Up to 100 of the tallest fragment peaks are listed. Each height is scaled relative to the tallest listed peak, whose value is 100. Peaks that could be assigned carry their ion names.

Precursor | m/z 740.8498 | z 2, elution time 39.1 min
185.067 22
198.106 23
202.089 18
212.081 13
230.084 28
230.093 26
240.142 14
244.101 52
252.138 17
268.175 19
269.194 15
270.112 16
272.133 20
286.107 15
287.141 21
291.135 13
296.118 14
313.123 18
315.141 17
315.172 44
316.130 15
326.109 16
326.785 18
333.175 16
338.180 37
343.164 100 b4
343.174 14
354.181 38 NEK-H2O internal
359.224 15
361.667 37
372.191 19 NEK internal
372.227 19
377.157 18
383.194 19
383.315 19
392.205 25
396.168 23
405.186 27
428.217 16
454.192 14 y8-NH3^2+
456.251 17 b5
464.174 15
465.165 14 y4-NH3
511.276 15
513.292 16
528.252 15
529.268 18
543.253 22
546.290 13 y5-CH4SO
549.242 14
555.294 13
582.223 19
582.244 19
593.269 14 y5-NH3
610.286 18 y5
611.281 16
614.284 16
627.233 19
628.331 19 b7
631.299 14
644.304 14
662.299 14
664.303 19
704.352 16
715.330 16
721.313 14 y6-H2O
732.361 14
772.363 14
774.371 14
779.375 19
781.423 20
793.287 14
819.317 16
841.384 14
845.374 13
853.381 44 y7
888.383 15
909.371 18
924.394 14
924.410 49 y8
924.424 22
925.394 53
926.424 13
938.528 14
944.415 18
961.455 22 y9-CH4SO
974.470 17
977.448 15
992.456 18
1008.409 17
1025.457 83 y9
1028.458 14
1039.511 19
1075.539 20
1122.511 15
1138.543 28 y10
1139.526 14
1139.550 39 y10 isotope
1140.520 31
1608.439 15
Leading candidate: DGGILTANEKSTM(ox)Q (moderate, 80%)
Precursor neutral mass: 1479.685 Da

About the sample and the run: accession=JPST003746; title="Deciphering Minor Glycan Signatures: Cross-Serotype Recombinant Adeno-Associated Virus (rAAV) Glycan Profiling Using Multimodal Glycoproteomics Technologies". Sample conditions: organism: adeno-associated virus (recombinant vector); strain: AAV serotype 5; material: purified recombinant AAV vector preparation. Digestion protease: Asp-N. Measured on timsTOF fleX MALDI-2.